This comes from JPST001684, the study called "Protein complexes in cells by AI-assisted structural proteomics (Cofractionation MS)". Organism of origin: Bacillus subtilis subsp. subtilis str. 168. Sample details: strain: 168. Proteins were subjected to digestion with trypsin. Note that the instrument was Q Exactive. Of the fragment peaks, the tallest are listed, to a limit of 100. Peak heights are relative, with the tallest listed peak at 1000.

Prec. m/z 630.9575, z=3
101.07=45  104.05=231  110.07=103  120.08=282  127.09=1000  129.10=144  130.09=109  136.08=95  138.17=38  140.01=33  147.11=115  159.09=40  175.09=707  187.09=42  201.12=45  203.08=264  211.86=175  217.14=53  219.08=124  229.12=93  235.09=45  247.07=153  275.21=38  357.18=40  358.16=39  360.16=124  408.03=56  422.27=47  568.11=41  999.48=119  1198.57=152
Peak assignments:
* 147.11 = y_1
* 275.21 = y_2
* 422.27 = y_3
* 999.48 = y_7
* 1198.57 = y_9
* 203.08 = b_2
* 129.10 = y_1-H2O
* 130.09 = y_1-NH3
* 175.09 = a_2
* 201.12 = int. LD-CO
* 219.08 = int. DM-CO
* 229.12 = int. LD
* 247.07 = int. DM
* 360.16 = int. MLD
* 101.07 = Q immonium
* 104.05 = M immonium
* 120.08 = F immonium
* 159.09 = W immonium
Ranked matches: {"AMLDMMAQFDEWFKK": "90%"}
Mods: none
Intensity explained: 62%
Cleavages seen: 6 of 14
Protein: Uncharacterized protein YtxK (ytxK, P37876)
Organism: Bacillus subtilis
Precursor neutral mass: 1889.851 Da
Residues whose order the peaks leave open: A1-M2, L3-M6, A7-Q8, F9-W12